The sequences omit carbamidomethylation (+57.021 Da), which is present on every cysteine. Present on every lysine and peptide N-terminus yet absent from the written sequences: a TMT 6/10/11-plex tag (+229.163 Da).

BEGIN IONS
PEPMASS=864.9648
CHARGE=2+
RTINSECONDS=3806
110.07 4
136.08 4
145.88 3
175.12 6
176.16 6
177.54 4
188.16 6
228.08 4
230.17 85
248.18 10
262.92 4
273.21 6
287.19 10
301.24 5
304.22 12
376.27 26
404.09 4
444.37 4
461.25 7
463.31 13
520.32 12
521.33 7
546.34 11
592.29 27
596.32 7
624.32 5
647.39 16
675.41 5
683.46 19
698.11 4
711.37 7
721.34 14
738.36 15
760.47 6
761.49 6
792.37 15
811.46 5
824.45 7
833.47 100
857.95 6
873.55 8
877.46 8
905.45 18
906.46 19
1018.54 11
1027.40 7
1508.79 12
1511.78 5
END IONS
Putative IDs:
  GW[Trp->Kynurenin]DEALLTM[Oxidation]SK, probability 90%
Molecular formula: C70[13C]8H127N15[15N]2O24S
Calculated monoisotopic mass: 1727.9170 Da
Intensity explained: 45%
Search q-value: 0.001
Neutral mass: 1727.915 Da
Labelled peaks: 230.17 intact tag, 287.19 b1, 376.27 y1, 463.31 y2, 546.34 y3-CH4SO, 592.29 b3, 647.39 y4-CH4SO, 721.34 b4, 792.37 b5, 877.46 a6, 905.45 b6, 906.46 b6 isotope, 1018.54 b7

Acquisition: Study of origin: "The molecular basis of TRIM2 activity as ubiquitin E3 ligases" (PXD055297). Species listed for the study: Homo sapiens and Mus musculus. Conditions of this sample: method: TMT isobaric labelling, high pH reversed-phase fractionation, nanoLC-MS/MS DDA; fraction: fraction 3. The sample was digested using trypsin. Fragmentation: HCD.